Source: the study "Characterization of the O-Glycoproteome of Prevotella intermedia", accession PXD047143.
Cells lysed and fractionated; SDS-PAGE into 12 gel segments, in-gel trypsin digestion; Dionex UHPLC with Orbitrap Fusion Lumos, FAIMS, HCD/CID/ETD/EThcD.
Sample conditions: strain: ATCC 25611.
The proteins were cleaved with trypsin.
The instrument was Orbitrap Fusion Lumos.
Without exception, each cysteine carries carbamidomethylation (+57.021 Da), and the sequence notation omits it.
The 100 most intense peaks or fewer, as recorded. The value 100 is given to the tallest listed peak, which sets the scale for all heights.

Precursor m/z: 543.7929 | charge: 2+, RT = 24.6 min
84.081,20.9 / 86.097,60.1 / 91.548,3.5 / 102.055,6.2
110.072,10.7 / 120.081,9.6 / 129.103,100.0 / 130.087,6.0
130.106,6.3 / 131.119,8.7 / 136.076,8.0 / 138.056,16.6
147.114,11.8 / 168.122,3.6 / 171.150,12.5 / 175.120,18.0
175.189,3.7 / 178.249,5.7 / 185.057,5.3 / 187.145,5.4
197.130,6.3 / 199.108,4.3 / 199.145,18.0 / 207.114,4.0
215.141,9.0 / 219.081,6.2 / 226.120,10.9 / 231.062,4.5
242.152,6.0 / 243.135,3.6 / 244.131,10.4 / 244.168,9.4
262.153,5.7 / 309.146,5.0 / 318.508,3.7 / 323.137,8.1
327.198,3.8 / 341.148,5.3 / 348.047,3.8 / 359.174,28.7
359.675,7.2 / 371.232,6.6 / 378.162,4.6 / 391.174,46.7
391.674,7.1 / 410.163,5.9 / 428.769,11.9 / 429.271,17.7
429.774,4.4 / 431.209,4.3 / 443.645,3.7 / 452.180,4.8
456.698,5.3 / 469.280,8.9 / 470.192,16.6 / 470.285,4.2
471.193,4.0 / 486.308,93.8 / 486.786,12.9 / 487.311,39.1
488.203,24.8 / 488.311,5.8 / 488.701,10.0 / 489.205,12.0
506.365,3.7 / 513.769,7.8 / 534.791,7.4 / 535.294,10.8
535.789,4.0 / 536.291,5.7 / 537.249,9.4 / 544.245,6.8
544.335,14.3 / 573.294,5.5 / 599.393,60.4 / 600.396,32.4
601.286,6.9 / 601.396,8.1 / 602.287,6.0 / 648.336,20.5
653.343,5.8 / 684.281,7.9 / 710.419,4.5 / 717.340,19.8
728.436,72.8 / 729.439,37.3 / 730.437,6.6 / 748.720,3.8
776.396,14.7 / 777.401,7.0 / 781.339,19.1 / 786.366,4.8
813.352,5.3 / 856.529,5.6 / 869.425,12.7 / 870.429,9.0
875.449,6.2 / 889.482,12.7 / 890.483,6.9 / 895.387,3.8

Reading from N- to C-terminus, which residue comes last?
Residue: arginine (R).

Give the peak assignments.
y1 (175.120) | y4 (486.308) | y5 (599.393) | y6 (728.436) | y7 (856.529) | y7++ (428.769) | b2 (231.062) | b4 (488.203) | b5 (601.286) | y4-NH3 (469.280) | y6-H2O (710.419) | b3-H2O (341.148) | b4-H2O (470.192) | a5 (573.294) | precursor-H2O++ (534.791) | internal KEL (371.232) | imm. K-NH3 (84.081) | imm. L/I (86.097) | imm. E (102.055) | y4-NH3 isotope (470.285) | b4-H2O isotope (471.193) | y4 isotope (487.311) | y4 2nd isotope (488.311) | b4 isotope (489.205) | y5 isotope (600.396) | y5 2nd isotope (601.396) | y6 isotope (729.439) | y6 2nd isotope (730.437)

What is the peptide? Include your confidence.
DDKELPITR
Certainty: confident, 99%

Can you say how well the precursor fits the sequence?
The expected m/z is 543.7931, making the error -0.4 ppm.

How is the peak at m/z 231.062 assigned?
m/z 231.062 is assigned as b2, that is, the first 2 residues (DD), charge 1+.

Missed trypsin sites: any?
missed=1; after K3.